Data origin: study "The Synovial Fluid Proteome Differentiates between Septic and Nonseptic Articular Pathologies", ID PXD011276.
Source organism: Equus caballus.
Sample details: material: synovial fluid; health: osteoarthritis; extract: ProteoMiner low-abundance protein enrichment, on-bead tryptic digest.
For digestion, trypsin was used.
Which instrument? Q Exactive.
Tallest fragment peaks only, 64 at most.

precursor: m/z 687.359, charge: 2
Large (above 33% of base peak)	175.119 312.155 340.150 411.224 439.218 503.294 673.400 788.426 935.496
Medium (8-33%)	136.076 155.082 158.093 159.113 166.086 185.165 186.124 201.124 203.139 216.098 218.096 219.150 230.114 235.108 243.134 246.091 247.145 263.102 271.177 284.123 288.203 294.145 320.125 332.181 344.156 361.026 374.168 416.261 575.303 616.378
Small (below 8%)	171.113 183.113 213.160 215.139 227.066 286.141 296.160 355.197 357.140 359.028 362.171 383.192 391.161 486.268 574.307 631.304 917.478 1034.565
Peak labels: y1-NH3 at 158.09, int GI at 171.11, y1 at 175.12, int IS-H2O at 183.11, int IV-CO at 185.17, int IS at 201.12, int IV at 213.16, int SQ at 216.10, int VF-CO at 219.15, b2 at 227.07, int FD-CO at 235.11, int VF at 247.15, int FD at 263.10, y2-NH3 at 271.18, int DGI at 286.14, y2 at 288.20, a3 at 312.16, int FDG at 320.13, b3 at 340.15, int VFD at 362.17, a4 at 411.22, y3 at 416.26, b4 at 439.22, y4-NH3 at 486.27, y4 at 503.29, y5 at 616.38, y6 at 673.40, y7 at 788.43, y8-H2O at 917.48, y8 at 935.50, y9 at 1034.57
What it could be:
1. (pyro)-QDIVFDGISQIR, 0.99
Formula: C61H96N16O20; Monoisotopic mass: 1372.6987 Da; Matched intensity: 73%; Bond coverage: 10 of 11